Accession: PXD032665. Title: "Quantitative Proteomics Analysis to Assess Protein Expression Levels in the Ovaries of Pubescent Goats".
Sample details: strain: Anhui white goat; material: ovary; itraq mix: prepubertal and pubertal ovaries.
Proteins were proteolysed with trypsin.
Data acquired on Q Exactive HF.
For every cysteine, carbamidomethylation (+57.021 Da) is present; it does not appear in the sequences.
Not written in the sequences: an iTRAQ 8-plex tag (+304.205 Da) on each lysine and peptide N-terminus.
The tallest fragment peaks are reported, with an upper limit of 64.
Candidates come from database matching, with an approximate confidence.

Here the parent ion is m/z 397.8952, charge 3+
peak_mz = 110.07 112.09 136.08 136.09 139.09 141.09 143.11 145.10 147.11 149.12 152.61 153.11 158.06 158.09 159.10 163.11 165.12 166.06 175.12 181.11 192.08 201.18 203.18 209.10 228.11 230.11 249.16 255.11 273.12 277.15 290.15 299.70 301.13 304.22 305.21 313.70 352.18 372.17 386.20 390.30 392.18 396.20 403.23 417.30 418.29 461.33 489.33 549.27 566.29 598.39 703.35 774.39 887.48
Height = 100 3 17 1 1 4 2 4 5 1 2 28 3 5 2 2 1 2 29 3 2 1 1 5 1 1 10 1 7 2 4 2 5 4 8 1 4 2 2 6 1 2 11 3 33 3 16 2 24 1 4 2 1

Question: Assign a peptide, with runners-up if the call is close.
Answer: LAHYIDR - probable

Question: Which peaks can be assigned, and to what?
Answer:
175.12 y1
290.15 y2
403.23 y3
566.29 y4
703.35 y5
352.18 y5++
774.39 y6
418.29 b1
489.33 b2
313.70 b3++
158.09 y1-NH3
386.20 y3-NH3
549.27 y4-NH3
390.30 a1
461.33 a2
598.39 a3
181.11 internal-AH-CO
209.10 internal-AH
249.16 internal-YI-CO
277.15 internal-YI
301.13 internal-HY
372.17 internal-AHY
392.18 internal-YID
110.07 imm H
112.09 imm R-NH3
136.08 imm Y

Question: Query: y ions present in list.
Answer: y1, y2, y3, y4, y5 and y6.

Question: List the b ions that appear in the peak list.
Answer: b1, b2 and b3.

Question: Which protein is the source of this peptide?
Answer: Lamin-B2 (LMNB2, A0A452EGB7), residues 57 to 63; the same sequence is also encoded elsewhere (other genes: 6).

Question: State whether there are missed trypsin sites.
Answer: Zero.